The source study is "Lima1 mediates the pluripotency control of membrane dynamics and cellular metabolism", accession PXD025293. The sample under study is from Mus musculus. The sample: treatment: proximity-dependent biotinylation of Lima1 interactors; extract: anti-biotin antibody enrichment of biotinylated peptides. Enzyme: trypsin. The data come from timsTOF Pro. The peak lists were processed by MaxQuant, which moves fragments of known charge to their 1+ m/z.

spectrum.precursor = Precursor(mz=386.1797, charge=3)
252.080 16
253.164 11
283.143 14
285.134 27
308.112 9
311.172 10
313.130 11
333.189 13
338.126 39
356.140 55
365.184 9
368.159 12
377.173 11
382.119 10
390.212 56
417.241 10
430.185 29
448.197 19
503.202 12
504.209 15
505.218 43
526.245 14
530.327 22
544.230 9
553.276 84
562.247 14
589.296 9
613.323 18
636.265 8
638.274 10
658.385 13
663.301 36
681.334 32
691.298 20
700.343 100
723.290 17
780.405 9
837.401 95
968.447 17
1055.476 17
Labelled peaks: y2 at 333.189, internal SMH-H2O at 338.126, internal SMH at 356.140, internal FYG at 368.159, y3 at 390.212, internal HFY at 448.197, internal SMHF at 503.202, internal HFYG at 505.218, y4 at 553.276, y5 at 700.343, y6 at 837.401, y7 at 968.447, y8 at 1055.476
Top hit: TSMHFYGWK 0.99
Modifications: none
Formula: C55H73N13O13S
Monoisotopic mass: 1155.5172 Da
Error: +0.1 ppm
Intensity explained: 58%
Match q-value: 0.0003
Protein match: Ribonucleoside-diphosphate reductase large subunit (Rrm1, P07742)
Organism: Mus musculus
Neutral mass: 1155.517 Da
Order not shown by the fragments: W8-K9